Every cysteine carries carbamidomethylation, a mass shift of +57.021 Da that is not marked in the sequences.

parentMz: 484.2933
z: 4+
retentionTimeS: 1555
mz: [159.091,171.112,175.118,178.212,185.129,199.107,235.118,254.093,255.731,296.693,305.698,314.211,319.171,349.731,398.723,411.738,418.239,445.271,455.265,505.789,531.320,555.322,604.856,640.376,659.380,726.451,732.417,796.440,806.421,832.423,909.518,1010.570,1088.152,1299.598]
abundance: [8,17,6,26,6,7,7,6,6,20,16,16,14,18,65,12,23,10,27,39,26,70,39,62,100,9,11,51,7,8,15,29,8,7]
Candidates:
#1 KSKPTIAVVTLHGAIVSGR, probability 99%
Precursor mass error: -1.6 ppm
Explained intensity: 76%
Backbone bonds with an ion: 11 of 18
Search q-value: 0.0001
Taxon: Mycolicibacterium smegmatis
Precursor neutral mass: 1933.144 Da
Residues whose order the peaks leave open: K1-I6, G13-A14, S17-G18
Matched peaks: {"y1": 175.12, "y3": 319.17, "y4": 418.24, "y5": 531.32, "y7": 659.38, "y8": 796.44, "y8^2": 398.72, "y9": 909.52, "y9^2": 455.27, "y10": 1010.57, "y10^2": 505.79, "y11^2": 555.32, "y12^2": 604.86, "y13^2": 640.38, "b7": 726.45, "b2-NH3": 199.11, "int. AV": 171.11, "int. IA": 185.13}

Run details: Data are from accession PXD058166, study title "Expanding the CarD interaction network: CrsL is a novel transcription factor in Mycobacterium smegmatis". The sample material stems from Mycolicibacterium smegmatis. Experimental condition: material: cells; genotype: ApeB-FLAG; treatment: anhydrotetracycline induction; dose: 10 ng/mL anhydrotetracycline; time: stationary phase (24 h); medium: Middlebrook 7H9 with 0.2% glycerol and 0.05% Tween 80; extract: anti-FLAG immunoprecipitation eluate. Proteins were subjected to digestion with trypsin. Instrument: Orbitrap Fusion Lumos (fragmentation by HCD).